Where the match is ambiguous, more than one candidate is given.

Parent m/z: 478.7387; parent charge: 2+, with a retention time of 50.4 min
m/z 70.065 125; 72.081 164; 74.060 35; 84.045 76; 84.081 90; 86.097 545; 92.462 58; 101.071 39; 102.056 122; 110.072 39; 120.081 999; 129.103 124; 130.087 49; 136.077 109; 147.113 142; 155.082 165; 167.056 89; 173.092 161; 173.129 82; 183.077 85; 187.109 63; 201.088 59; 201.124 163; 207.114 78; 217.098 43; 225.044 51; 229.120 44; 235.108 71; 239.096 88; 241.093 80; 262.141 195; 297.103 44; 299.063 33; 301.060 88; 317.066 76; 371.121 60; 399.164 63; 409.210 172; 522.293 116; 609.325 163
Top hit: EAFSLFDK, near certain
Mods: none
Molecular formula: C45H65N9O14
Backbone bonds with an ion: 6 of 7
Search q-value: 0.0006
Stretches of unproven order: E1-A2
Annotation:
- y1, 147.11
- y2, 262.14
- y3, 409.21
- y4, 522.29
- y5, 609.33
- b2, 201.09
- y1-H2O, 129.10
- y1-NH3, 130.09
- b2-H2O, 183.08
- a1, 102.06
- a2, 173.09
- internal-SL-CO, 173.13
- internal-SL, 201.12
- internal-FS-CO, 207.11
- internal-FS-H2O, 217.10
- internal-FS, 235.11
- imm E-H2O, 84.05
- imm K-NH3, 84.08
- imm L/I, 86.10
- imm F, 120.08

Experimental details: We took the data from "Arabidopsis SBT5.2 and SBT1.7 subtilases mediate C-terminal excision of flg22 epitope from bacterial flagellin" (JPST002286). Conditions of this sample: organism: Arabidopsis thaliana; strain: Columbia; material: submerged culture medium; genotype: wild type; medium: B5 liquid medium with 1% sucrose; extract: Lys-C/trypsin digest. The peptides come from proteins digested with trypsin. Run on Q Exactive, fragmented with HCD.